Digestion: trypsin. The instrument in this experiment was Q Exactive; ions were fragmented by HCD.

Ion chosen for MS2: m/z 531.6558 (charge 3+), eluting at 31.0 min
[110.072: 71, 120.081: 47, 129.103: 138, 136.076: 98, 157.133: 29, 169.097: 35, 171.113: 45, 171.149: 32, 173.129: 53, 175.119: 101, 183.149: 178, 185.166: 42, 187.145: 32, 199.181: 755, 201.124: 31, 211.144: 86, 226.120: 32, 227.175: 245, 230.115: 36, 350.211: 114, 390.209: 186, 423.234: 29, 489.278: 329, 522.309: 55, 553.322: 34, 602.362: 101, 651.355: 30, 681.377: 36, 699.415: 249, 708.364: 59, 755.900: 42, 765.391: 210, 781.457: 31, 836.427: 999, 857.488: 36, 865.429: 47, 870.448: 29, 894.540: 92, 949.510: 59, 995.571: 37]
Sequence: LLNKPAVSAPIVGASR
Certainty: 0.90
Modifications: none
Molecular formula: C71H125N21O20
Calculated monoisotopic mass: 1591.9410 Da
Matched intensity: 52%
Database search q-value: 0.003
Cleavage: one end was not made by the enzyme
Order not fixed by the main ion series: N3-V7, S8-A9, G13-S15
Peak labels: 199.181 a2, 489.278 y5, 699.415 y7, 227.175 b2, 390.209 y4, 183.149 internal PI-CO, 350.211 y7²⁺, 175.119 y1, 602.362 y6, 894.540 b9, 211.144 internal PI, 171.113 internal AV, 857.488 y9, 169.097 internal PA